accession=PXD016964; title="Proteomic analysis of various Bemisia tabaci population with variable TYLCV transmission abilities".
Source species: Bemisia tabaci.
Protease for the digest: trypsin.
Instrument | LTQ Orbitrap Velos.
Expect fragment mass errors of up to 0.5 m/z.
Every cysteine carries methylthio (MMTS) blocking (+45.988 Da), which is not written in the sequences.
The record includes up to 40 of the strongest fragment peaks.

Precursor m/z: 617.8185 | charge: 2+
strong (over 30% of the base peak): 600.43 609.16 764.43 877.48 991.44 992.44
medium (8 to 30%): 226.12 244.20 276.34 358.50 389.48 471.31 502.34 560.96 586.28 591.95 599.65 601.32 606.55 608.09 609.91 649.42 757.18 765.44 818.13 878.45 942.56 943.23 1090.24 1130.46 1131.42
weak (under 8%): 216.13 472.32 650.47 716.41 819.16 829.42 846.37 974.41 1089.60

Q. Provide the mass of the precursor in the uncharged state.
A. From (m/z − 1.00728) × 2 we get 1233.622 Da.

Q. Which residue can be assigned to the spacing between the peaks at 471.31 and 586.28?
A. The residue mass of aspartate (D) is 115.03, which matches the gap of 114.97.

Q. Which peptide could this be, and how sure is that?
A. NENLDFLLEK, probability 0.99

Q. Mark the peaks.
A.
y8	991.44
precursor-H2O(2+)	609.16
y6	764.43
y8 M+1	992.44
y7	877.48
b4	471.31
b2	244.20
y3	389.48
y6 M+1	765.44
y5	649.42
y4	502.34
b8-NH3	942.56
b2-H2O	226.12
y7 M+1	878.45
b5	586.28
y9(2+)	560.96
y2	276.34
b7-NH3	829.42
a2	216.13
y5 M+1	650.47
b6-NH3	716.41
b7	846.37
y8-NH3	974.41
b4 M+1	472.32

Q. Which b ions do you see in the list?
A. b2, b4, b5 and b7.